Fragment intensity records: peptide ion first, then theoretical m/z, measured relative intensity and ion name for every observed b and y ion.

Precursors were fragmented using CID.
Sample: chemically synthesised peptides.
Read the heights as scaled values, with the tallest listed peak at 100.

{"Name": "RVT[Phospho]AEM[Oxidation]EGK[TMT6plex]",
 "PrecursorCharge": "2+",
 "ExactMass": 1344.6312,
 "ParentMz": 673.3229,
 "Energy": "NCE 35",
 "mz_values": [254.618, 256.177, 319.139, 355.191, 376.276, 419.713, 433.297, 437.191, 455.231, 457.178, 485.689, 508.228, 545.738, 562.340, 595.272, 637.271, 709.375, 784.306, 838.418, 909.455, 913.349, 970.370, 1090.469, 1189.537],
 "intensity_values": [2, 14, 2, 2, 26, 2, 41, 12, 6, 2, 3, 7, 12, 18, 14, 41, 34, 12, 39, 100, 21, 5, 9, 12],
 "assignment": ["b(4)^2+", "b(2)", "b(5)^2+", "y(4)^2+", "y(1)", "y(5)^2+", "y(2)", "b(3)", "y(6)^2+", "b(7)^2+", "b(8)^2+", "b(4)", "y(7)^2+", "y(3)", "y(8)^2+", "b(5)", "y(4)", "b(6)", "y(5)", "y(6)", "b(7)", "b(8)", "y(7)", "y(8)"]}

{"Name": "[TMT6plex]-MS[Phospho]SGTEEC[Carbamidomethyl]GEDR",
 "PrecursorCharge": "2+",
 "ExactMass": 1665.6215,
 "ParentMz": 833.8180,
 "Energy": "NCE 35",
 "mz_values": [290.146, 361.211, 419.188, 447.667, 476.210, 498.190, 528.209, 570.217, 615.241, 636.241, 653.716, 672.263, 765.283, 773.310, 894.326, 902.353, 995.373, 1031.395, 1052.395, 1139.427, 1191.426, 1248.448, 1306.425, 1377.490, 1492.517],
 "intensity_values": [24, 29, 2, 4, 11, 4, 18, 6, 12, 47, 5, 12, 59, 18, 21, 16, 15, 31, 36, 100, 13, 3, 5, 25, 28],
 "assignment": ["y(2)", "b(1)", "y(3)", "y(7)^2+", "y(4)", "y(8)^2+", "b(2)", "y(10)^2+", "b(3)", "y(5)", "y(11)^2+", "b(4)", "y(6)", "b(5)", "y(7)", "b(6)", "y(8)", "b(7)", "y(9)", "y(10)", "b(8)", "b(9)", "y(11)", "b(10)", "b(11)"]}

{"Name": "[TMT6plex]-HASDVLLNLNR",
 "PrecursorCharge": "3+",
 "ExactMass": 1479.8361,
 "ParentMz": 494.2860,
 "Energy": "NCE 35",
 "mz_values": [175.119, 258.648, 263.153, 289.162, 315.190, 320.666, 367.229, 370.200, 371.732, 402.246, 421.266, 426.742, 438.266, 478.780, 483.285, 516.289, 522.296, 540.306, 557.814, 596.848, 629.373, 640.325, 653.869, 739.394, 742.457, 841.525, 852.478],
 "intensity_values": [6, 1, 1, 9, 17, 27, 8, 89, 19, 23, 9, 100, 3, 7, 95, 67, 3, 47, 3, 41, 66, 20, 9, 20, 20, 2, 14],
 "assignment": ["y(1)", "y(4)^2+", "b(3)^2+", "y(2)", "y(5)^2+", "b(4)^2+", "b(1)", "b(5)^2+", "y(6)^2+", "y(3)", "y(7)^2+", "b(6)^2+", "b(2)", "y(8)^2+", "b(7)^2+", "y(4)", "y(9)^2+", "b(8)^2+", "y(10)^2+", "b(9)^2+", "y(5)", "b(4)", "b(10)^2+", "b(5)", "y(6)", "y(7)", "b(6)"]}

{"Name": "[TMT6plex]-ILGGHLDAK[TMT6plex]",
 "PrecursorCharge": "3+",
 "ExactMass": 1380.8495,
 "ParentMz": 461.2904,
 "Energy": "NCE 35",
 "mz_values": [338.216, 343.254, 354.224, 376.276, 406.745, 410.766, 447.313, 456.338, 468.279, 503.798, 513.360, 520.309, 562.340, 570.381, 675.424, 707.440],
 "intensity_values": [3, 2, 100, 12, 3, 22, 33, 1, 18, 10, 3, 2, 68, 28, 24, 17],
 "assignment": ["y(4)^2+", "b(1)", "b(5)^2+", "y(1)", "y(5)^2+", "b(6)^2+", "y(2)", "b(2)", "b(7)^2+", "b(8)^2+", "b(3)", "y(8)^2+", "y(3)", "b(4)", "y(4)", "b(5)"]}

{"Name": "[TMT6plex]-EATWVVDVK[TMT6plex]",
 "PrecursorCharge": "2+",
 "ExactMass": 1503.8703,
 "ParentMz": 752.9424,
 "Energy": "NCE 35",
 "mz_values": [359.213, 376.276, 430.250, 475.344, 487.797, 531.298, 590.371, 689.440, 717.377, 788.508, 816.445, 915.514, 974.587, 1030.541, 1075.635, 1129.609, 1146.672],
 "intensity_values": [15, 19, 12, 100, 4, 18, 21, 32, 21, 23, 28, 17, 17, 79, 12, 10, 14],
 "assignment": ["b(1)", "y(1)", "b(2)", "y(2)", "y(6)^2+", "b(3)", "y(3)", "y(4)", "b(4)", "y(5)", "b(5)", "b(6)", "y(6)", "b(7)", "y(7)", "b(8)", "y(8)"]}

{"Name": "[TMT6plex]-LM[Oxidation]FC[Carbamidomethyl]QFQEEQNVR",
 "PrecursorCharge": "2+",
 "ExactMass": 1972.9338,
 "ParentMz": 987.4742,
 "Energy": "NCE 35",
 "mz_values": [343.254, 388.230, 490.290, 516.289, 637.358, 645.331, 742.833, 774.374, 797.389, 816.351, 902.433, 925.447, 1049.501, 1072.516, 1177.560, 1200.574, 1329.617, 1337.590, 1458.660, 1484.659, 1586.718, 1631.694, 1700.761, 1799.829],
 "intensity_values": [58, 12, 23, 88, 19, 100, 2, 47, 23, 5, 47, 42, 56, 33, 40, 30, 44, 51, 33, 53, 12, 28, 7, 14],
 "assignment": ["b(1)", "y(3)", "b(2)", "y(4)", "b(3)", "y(5)", "y(11)^2+", "y(6)", "b(4)", "y(12)^2+", "y(7)", "b(5)", "y(8)", "b(6)", "y(9)", "b(7)", "b(8)", "y(10)", "b(9)", "y(11)", "b(10)", "y(12)", "b(11)", "b(12)"]}

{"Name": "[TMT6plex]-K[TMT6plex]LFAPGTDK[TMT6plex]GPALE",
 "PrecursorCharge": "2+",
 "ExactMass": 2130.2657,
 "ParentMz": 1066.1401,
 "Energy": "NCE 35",
 "mz_values": [429.234, 587.428, 644.887, 700.512, 772.930, 823.516, 843.514, 847.581, 852.027, 900.553, 918.618, 936.072, 958.541, 992.614, 1015.670, 1072.692, 1116.610, 1173.740, 1213.663, 1284.700, 1288.767, 1431.768, 1544.852, 1646.024, 1703.046],
 "intensity_values": [1, 37, 6, 23, 2, 23, 99, 49, 29, 7, 84, 71, 6, 100, 3, 2, 5, 4, 75, 22, 88, 17, 18, 2, 2],
 "assignment": ["y(4)", "b(1)", "b(8)^2+", "b(2)", "y(13)^2+", "b(9)^2+", "y(6)", "b(3)", "b(10)^2+", "b(11)^2+", "b(4)", "b(12)^2+", "y(7)", "b(13)^2+", "b(5)", "b(6)", "y(9)", "b(7)", "y(10)", "y(11)", "b(8)", "y(12)", "y(13)", "b(9)", "b(10)"]}

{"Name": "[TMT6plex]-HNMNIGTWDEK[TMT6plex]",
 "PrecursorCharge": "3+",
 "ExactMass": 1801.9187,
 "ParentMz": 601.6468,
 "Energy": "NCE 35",
 "mz_values": [241.140, 306.660, 363.681, 367.229, 376.276, 403.716, 420.223, 448.734, 454.240, 481.272, 482.750, 499.258, 505.318, 539.293, 592.298, 612.313, 620.345, 649.811, 714.332, 718.856, 726.355, 806.425, 839.440, 896.461, 907.472, 964.494, 997.509, 1077.578],
 "intensity_values": [3, 4, 61, 4, 36, 21, 58, 33, 11, 9, 6, 44, 54, 11, 2, 11, 100, 43, 45, 2, 21, 41, 32, 12, 10, 25, 14, 1],
 "assignment": ["b(2)^2+", "b(3)^2+", "b(4)^2+", "b(1)", "y(1)", "y(4)^2+", "b(5)^2+", "b(6)^2+", "y(5)^2+", "b(2)", "y(6)^2+", "b(7)^2+", "y(2)", "y(7)^2+", "b(8)^2+", "b(3)", "y(3)", "b(9)^2+", "b(10)^2+", "y(10)^2+", "b(4)", "y(4)", "b(5)", "b(6)", "y(5)", "y(6)", "b(7)", "y(7)"]}